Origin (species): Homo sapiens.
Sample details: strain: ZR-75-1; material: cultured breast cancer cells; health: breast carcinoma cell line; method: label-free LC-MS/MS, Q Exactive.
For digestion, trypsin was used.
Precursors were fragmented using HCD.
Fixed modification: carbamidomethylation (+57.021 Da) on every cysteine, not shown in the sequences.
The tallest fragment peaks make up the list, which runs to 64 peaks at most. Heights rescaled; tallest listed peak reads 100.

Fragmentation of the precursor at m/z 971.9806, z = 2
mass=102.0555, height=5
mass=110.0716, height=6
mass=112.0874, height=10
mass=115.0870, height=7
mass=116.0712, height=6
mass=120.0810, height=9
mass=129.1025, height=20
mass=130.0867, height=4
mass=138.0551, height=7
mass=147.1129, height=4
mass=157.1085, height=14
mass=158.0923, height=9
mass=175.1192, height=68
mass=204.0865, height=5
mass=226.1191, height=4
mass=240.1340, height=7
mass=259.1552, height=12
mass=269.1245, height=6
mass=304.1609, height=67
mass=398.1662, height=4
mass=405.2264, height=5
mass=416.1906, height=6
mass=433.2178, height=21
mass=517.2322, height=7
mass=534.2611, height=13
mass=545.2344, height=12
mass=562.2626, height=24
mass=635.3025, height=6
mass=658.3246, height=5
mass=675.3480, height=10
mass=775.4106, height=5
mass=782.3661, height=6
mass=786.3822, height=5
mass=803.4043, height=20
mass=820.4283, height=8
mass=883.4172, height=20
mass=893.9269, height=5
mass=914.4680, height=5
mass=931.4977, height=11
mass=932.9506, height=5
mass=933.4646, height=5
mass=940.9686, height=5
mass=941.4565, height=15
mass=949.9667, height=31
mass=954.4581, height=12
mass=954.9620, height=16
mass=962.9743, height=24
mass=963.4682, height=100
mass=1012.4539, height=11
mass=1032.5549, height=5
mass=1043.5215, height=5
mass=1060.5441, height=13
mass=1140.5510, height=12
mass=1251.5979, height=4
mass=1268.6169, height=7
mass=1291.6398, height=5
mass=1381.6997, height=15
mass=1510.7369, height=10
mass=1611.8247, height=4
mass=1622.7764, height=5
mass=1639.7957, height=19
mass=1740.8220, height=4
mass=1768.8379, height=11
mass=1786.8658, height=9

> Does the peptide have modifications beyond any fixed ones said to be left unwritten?
The answer is no.

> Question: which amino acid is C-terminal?
R = arginine.

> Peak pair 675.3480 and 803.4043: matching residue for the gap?
It works out to 128.0563, which fits glutamine (Q) (residue mass 128.0586).

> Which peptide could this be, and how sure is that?
RFEELQKETFTTEER, probability 0.99

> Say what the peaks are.
E immonium (102.0555), R-NH3 immonium (112.0874), F immonium (120.0810), y1-H2O (157.1085), y1-NH3 (158.0923), y1 (175.1192), y2 (304.1609), a3 (405.2264), b3-NH3 (416.1906), b3 (433.2178), y4-NH3 (517.2322), b4-NH3 (545.2344), b4 (562.2626), y5 (635.3025), b5-NH3 (658.3246), b5 (675.3480), a6 (775.4106), y6 (782.3661), b6-NH3 (786.3822), b6 (803.4043), y7 (883.4172), y14++ (893.9269), b7-NH3 (914.4680), b7 (931.4977), prec-H2O++ (962.9743), prec-NH3++ (963.4682), y8 (1012.4539), b8-NH3 (1043.5215), b8 (1060.5441), y9 (1140.5510), y10-NH3 (1251.5979), y10 (1268.6169), b10-NH3 (1291.6398), y11 (1381.6997), b12 (1510.7369), b13-NH3 (1622.7764), b13 (1639.7957), b14 (1768.8379), y14 (1786.8658)

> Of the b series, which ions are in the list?
b3, b4, b5, b6, b7, b8, b12, b13 and b14.

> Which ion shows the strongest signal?
Ion prec-NH3++ is the peak at m/z 963.4682: the whole peptide after loss of ammonia.

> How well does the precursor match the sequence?
Compared with the calculated m/z (971.9789), the error amounts to +1.8 ppm.

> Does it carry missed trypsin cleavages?
Total missed: 2 (after R1 and K7).